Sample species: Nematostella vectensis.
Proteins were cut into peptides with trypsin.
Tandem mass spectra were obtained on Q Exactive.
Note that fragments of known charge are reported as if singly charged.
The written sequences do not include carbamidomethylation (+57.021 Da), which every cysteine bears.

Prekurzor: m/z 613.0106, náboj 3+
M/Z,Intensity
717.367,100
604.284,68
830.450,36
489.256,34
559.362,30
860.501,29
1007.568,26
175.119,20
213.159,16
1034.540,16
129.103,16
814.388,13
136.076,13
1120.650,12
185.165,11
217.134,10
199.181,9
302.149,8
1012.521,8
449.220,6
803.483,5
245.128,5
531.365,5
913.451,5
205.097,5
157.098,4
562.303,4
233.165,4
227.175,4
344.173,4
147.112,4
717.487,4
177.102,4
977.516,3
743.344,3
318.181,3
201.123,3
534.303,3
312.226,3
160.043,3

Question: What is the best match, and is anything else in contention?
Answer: KVAFLPFGFLIDQWR
Probability correct: 99%

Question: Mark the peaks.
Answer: 175.12 is y1, 489.26 is y3, 245.13 is y3++, 604.28 is y4, 717.37 is y5, 830.45 is y6, 977.52 is y7, 1034.54 is y8, 559.36 is b5, 803.48 is b7, 860.50 is b8, 1007.57 is b9, 1120.65 is b10, 344.17 is y2-NH3, 531.37 is a5, 177.10 is FG-CO internal, 199.18 is LI-CO internal, 205.10 is FG internal, 227.18 is LI internal, 302.15 is PFG internal, 318.18 is VAF internal, 449.22 is PFGF internal, 562.30 is PFGFL internal

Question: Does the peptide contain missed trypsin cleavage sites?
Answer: 1 (after K1).

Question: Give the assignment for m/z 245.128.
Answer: The peak at m/z 245.128 belongs to y3++, i.e. the last 3 residues (QWR), charge 2+.

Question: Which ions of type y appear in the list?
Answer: y1, y3, y4, y5, y6, y7 and y8.

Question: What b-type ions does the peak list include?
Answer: b5, b7, b8, b9 and b10.